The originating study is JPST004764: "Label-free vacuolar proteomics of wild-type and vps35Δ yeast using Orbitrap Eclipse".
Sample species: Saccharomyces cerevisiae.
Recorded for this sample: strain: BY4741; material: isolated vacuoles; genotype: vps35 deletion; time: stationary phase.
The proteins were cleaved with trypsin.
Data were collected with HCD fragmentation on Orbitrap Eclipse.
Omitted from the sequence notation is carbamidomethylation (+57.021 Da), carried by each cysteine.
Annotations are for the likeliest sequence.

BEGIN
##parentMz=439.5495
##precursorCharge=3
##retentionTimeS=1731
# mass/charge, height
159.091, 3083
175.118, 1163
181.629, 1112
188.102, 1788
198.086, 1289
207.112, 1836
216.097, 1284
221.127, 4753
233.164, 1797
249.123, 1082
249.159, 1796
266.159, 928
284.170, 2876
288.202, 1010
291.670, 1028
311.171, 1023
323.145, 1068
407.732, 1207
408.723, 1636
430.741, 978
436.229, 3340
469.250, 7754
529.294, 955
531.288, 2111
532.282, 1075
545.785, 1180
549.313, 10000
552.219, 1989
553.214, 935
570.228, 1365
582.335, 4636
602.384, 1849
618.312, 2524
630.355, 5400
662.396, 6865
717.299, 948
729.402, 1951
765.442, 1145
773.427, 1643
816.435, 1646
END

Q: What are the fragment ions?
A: 284.170 y2; 469.250 y4; 582.335 y5; 291.670 y5 2+; 729.402 y6; 816.435 y7; 408.723 y7 2+; 266.159 y2-H2O; 570.228 b5-H2O; 717.299 b6-H2O; 323.145 int. GQH; 436.229 int. IGQH; 159.091 imm. W

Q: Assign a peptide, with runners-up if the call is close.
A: QGEWSFIGQHK
Conf.: high

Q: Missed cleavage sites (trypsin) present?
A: No missed sites.

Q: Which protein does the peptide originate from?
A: Protein ERP3 (ERP3, Q12403), residues 85 to 95.

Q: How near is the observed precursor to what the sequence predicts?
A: Taking 439.5509 as the calculated m/z, the error equals -3.2 ppm.

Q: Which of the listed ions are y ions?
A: y2, y4, y5, y6 and y7.